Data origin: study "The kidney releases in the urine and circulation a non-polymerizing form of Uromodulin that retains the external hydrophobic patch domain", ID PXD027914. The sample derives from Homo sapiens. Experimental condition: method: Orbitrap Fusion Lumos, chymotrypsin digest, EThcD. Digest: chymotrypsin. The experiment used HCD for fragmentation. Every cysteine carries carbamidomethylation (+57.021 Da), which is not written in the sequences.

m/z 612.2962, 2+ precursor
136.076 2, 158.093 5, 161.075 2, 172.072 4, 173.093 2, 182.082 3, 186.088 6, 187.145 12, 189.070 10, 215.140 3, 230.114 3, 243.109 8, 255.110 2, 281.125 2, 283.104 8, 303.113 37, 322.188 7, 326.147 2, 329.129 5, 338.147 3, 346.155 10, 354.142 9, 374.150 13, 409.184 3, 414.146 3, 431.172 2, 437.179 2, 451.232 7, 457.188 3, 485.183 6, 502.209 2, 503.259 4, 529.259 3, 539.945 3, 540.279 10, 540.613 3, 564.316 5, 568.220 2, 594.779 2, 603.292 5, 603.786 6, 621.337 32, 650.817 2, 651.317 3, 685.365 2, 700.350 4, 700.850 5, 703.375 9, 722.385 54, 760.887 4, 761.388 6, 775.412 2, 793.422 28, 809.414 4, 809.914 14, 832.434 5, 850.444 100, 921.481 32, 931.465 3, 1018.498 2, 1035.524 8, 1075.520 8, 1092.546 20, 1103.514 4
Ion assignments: 322.188 = y2+ | 451.232 = y3+ | 564.316 = y4+ | 621.337 = y5+ | 722.385 = y6+ | 793.422 = y7+ | 850.444 = y8+ | 921.481 = y9+ | 1035.524 = y10+ | 1092.546 = y11+ | 189.070 = b2+ | 303.113 = b3+ | 374.150 = b4+ | 431.172 = b5+ | 502.209 = b6+ | 775.412 = y7-H2O+ | 832.434 = y8-H2O+ | 1018.498 = y10-NH3+ | 1075.520 = y11-NH3+ | 414.146 = b5-NH3+ | 485.183 = b6-NH3+ | 161.075 = a2+ | 346.155 = a4+ | 603.292 = parent-H2O++ | 603.786 = parent-NH3++ | 158.093 = NA-CO internal | 172.072 = GN internal | 173.093 = AT internal | 186.088 = NA internal | 230.114 = GAT internal | 243.109 = GNA internal
Peptide: MGNAGATGLERF, 0.99
Molecular formula: C51H82N16O17S
Share of listed intensity explained: 75%
Bond coverage: 10 of 11
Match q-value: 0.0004
Protein: Collagen alpha-1(XV) chain (COL15A1, P39059)
Residues: 204-215
Organism: Homo sapiens
Precursor neutral mass: 1222.578 Da
Order taken from the database: R11-F12